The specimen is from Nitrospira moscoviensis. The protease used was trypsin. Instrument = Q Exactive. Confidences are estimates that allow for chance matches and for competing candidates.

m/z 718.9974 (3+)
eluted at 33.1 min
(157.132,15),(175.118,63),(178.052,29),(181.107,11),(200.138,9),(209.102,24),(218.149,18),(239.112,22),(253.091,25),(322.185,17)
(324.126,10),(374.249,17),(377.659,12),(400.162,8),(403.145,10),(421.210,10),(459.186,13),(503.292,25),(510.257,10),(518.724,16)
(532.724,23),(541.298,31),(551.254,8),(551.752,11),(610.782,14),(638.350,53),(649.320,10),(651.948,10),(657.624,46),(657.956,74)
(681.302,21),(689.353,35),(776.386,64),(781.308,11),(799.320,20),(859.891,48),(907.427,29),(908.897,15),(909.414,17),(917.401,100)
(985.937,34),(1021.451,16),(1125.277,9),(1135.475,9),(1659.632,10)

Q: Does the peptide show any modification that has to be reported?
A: None.

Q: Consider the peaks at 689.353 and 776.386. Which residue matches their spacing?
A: The gap amounts to 87.033; the matching residue is serine (S) at residue mass 87.032.

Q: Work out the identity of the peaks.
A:
y(1)	175.12
y(3)	374.25
y(4)	503.29
y(6)	689.35
y(7)	776.39
y(8)	907.43
y(14)++	859.89
y(15)++	917.40
y(16)++	985.94
y(16)+++	657.62
y(17)++	1021.45
b(3)	322.19
b(9)++	551.25
y(15)-NH3++	908.90
b(11)-H2O++	681.30
a(2)	157.13
internal-AH-CO	181.11
internal-AK	200.14
internal-AH	209.10
internal-HD	253.09
internal-SGEE	403.15
y(16)+++ isotope	657.96

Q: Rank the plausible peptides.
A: IAHDTERDYFMSGEEAKR
Certainty: near certain